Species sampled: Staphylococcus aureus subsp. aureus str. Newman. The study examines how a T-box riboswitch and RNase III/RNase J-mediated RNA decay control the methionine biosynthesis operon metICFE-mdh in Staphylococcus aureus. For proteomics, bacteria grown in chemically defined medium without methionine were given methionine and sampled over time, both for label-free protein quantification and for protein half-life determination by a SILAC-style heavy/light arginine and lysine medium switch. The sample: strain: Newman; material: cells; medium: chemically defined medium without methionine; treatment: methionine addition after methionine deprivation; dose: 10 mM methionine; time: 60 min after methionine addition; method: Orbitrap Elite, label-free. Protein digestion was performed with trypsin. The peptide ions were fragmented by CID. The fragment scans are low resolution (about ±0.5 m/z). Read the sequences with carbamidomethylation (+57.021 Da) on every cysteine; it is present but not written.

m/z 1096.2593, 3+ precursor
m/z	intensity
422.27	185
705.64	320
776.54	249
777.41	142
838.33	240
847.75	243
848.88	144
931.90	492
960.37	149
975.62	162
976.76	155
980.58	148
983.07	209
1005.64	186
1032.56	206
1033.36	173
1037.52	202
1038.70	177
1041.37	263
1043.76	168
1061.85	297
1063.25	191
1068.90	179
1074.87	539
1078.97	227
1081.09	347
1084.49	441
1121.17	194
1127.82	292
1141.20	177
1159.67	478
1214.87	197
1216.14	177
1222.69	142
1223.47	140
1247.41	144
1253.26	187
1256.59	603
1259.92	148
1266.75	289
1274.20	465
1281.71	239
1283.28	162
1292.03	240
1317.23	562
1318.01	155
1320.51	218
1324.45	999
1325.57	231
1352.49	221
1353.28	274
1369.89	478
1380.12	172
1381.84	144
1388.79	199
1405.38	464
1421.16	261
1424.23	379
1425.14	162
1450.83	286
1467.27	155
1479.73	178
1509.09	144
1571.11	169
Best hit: GNQFPEGVNALSPQ[Deamidated]IIIGAQYIQAAGVAFALK
Certainty: weak
Lower-ranked matches: GNQFPEGVNALSPQIIIGAQ[Deamidated]YIQAAGVAFALK - very weak; GNQFPEGVNALSPQIIIGAQYIQ[Deamidated]AAGVAFALK - very weak
Annotated peaks, assuming the first:
y7: 705.64
y8: 776.54
y8 13C: 777.41
y9: 847.75
y9 13C: 848.88
y10: 975.62
y20^2: 1037.52
y21^2: 1081.09
b11: 1127.82
b12: 1214.87
b24-H2O^2: 1247.41
b24^2: 1256.59
b25^2: 1292.03
b26^2: 1320.51
b27^2: 1369.89
y13: 1380.12
b28^2: 1405.38
y28^2: 1421.16
y14: 1450.83
b31^2: 1571.11